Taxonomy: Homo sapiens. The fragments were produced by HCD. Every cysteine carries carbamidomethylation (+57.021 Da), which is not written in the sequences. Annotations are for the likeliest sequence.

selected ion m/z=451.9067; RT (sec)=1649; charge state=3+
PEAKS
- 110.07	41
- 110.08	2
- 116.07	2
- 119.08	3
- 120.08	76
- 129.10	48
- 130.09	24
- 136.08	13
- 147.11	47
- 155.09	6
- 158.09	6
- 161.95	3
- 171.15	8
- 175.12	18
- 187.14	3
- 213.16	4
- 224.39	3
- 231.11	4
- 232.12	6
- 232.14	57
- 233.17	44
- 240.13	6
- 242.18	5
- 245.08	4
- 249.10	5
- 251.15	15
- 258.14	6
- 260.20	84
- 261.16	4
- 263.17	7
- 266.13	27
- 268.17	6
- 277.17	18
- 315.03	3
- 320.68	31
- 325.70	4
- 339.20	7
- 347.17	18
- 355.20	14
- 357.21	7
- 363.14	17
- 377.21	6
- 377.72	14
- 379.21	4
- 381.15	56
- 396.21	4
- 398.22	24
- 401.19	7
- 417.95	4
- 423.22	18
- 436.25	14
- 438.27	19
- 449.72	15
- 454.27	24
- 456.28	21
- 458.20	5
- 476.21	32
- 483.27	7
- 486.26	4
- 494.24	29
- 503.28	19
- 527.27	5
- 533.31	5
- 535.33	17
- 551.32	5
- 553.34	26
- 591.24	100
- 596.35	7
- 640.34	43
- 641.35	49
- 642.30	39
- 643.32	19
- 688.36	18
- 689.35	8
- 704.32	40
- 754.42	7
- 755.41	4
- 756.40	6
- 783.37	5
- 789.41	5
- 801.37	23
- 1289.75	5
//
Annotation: y1 (175.12), y2 (232.14), y3 (347.17), y4 (476.21), y5 (591.24), y6 (704.32), y7 (801.37), y7++ (401.19), y8++ (449.72), b2 (258.14), b3 (357.21), b4 (456.28), b5 (553.34), b5++ (277.17), b6++ (325.70), y1-NH3 (158.09), y4-H2O (458.20), y7-H2O (783.37), b2-H2O (240.13), b3-H2O (339.20), b4-H2O (438.27), b5-H2O (535.33), b5-H2O++ (268.17), internal PPLD (423.22)
Likeliest peptide: [+42.0106]-SKVVPPLDEDGR
Est. probability: 0.99
PTMs: acetylation on the N-terminus
Precursor error: +3.4 ppm
Bond coverage: 10 of 11
Species: Homo sapiens
Neutral mass: 1352.698 Da
Stretches of unproven order: S1-K2